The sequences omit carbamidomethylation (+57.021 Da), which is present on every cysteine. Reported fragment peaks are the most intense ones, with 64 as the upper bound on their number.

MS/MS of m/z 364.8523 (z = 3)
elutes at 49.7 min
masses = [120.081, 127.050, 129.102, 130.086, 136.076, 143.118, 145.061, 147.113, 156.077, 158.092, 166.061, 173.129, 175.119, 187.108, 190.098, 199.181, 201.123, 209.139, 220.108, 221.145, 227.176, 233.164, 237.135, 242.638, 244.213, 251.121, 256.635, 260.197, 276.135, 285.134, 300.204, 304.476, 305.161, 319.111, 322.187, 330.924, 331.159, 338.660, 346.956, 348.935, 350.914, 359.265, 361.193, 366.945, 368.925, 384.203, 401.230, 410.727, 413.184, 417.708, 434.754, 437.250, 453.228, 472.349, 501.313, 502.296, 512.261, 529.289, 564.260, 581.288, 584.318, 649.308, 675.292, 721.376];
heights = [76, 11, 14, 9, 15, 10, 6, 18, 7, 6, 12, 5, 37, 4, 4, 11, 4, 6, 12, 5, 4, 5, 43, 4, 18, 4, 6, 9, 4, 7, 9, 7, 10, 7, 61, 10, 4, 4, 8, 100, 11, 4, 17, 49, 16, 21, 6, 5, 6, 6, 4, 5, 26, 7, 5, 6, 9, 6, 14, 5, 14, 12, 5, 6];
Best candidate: VHFQQMFR (99%)
PTMs: none | Calculated monoisotopic mass: 1091.5335 Da | Precursor mass error: +1.5 ppm | Matched intensity: 37% | Backbone bonds with an ion: 6 of 7 | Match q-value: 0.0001 | Protein: LIM zinc finger domain containing protein (EHI_161940, C4M6N7) | Residues: 54-61 | Precursor neutral mass: 1091.535 Da | Order not fixed by the main ion series: V1-H2
Peak annotations:
120.08  imm. F
158.09  y1-NH3
175.12  y1
209.14  a2
237.14  b2
256.64  b4²⁺
305.16  y2-NH3
322.19  y2
384.20  b3
453.23  y3
512.26  b4
564.26  y4-NH3
581.29  y4

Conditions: The analysed material came from Entamoeba histolytica HM-1:IMSS. Recorded for this sample: strain: HM-1:IMSS; material: trophozoites; genotype: empty vector (pEhEx-HA mock); treatment: DSP crosslinking; medium: BIS medium; extract: anti-HA co-immunoprecipitation eluate. The protease here was trypsin. Acquisition instrument: Orbitrap Fusion Lumos.